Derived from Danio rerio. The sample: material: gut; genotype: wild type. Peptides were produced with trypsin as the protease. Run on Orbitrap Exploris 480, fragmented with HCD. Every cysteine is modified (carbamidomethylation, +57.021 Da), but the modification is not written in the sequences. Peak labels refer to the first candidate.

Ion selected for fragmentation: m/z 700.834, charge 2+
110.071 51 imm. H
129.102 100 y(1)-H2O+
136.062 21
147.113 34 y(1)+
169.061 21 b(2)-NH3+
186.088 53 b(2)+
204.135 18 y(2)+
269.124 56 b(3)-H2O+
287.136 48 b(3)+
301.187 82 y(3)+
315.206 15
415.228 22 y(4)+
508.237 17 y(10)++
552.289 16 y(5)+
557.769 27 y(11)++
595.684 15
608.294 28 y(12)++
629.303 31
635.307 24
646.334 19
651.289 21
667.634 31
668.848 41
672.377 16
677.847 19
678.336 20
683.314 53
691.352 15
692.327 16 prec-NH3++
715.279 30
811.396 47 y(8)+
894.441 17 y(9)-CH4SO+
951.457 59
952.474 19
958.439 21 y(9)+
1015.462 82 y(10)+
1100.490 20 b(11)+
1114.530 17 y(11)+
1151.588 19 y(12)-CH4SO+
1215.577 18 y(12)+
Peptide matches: {"GQTVGM[Oxidation]GTTHNPGK": "99%"}
Modified residues: oxidation on M6
Formula: C56H93N19O21S
Explained intensity: 65%
Backbone bonds with an ion: 10 of 13
Neutral mass: 1399.653 Da